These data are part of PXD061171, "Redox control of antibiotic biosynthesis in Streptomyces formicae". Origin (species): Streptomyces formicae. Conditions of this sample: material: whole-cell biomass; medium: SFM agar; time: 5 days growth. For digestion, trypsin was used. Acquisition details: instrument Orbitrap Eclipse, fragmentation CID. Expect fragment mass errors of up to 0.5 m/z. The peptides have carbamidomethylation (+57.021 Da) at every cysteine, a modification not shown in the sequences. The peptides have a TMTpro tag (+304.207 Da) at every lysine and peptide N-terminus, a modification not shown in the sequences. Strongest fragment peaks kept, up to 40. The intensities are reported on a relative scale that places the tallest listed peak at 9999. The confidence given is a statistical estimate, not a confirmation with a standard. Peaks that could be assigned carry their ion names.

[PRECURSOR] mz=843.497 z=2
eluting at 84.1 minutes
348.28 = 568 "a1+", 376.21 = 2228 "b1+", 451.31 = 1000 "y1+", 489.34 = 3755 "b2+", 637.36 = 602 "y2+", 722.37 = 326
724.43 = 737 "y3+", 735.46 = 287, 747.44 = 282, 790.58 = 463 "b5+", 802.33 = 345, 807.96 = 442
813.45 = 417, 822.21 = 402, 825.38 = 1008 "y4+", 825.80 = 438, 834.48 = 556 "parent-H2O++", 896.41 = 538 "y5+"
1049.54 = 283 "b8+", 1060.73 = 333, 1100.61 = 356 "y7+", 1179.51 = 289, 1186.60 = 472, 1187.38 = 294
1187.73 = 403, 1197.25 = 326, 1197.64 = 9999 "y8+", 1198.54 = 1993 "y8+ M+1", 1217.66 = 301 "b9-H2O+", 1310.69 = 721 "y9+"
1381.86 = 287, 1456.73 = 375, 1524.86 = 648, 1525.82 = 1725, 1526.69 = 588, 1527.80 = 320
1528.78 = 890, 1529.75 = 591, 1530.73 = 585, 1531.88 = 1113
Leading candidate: AIPGFATSWK [secure]
Modifications: only the fixed ones | Calculated monoisotopic mass: 1684.9798 Da | Intensity explained: 67% | Bonds covered: 8 of 9 | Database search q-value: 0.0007 | Measured neutral mass: 1684.979 Da